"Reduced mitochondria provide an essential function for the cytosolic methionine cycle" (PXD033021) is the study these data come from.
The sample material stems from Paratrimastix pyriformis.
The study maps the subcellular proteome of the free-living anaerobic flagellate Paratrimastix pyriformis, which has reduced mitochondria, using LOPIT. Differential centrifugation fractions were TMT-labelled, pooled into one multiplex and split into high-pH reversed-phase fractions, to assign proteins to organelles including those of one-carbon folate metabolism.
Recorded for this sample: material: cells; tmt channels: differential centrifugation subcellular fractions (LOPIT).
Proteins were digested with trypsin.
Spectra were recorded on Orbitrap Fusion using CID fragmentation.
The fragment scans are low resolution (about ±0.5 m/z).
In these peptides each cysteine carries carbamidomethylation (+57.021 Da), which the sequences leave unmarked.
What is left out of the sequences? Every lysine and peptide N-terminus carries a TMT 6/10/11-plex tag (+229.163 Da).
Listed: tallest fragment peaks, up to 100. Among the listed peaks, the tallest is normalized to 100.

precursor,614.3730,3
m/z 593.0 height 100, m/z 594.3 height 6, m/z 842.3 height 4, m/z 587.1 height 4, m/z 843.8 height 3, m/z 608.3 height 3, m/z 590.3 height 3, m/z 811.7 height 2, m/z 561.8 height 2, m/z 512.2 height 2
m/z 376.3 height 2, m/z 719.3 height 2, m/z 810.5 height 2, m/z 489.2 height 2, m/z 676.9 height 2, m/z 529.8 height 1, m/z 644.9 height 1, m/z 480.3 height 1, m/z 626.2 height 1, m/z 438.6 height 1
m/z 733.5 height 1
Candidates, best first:
1. KTSTM[Oxidation]VETLK (prob. 90%)
PTMs: oxidation on M5
Calculated mass: 1840.0948 Da
Explained intensity: 8%
Bond coverage: 4 of 9
Protein: Histone H2A (PAPYR_10303, A0ABQ8U8Z0)
Precursor neutral mass: 1840.097 Da
Order taken from the database: K1-M5, T8-L9
Fragment annotation:
376.3,y1
512.2,b5++
561.8,b6++
590.3,y3
608.3,precursor-H2O+++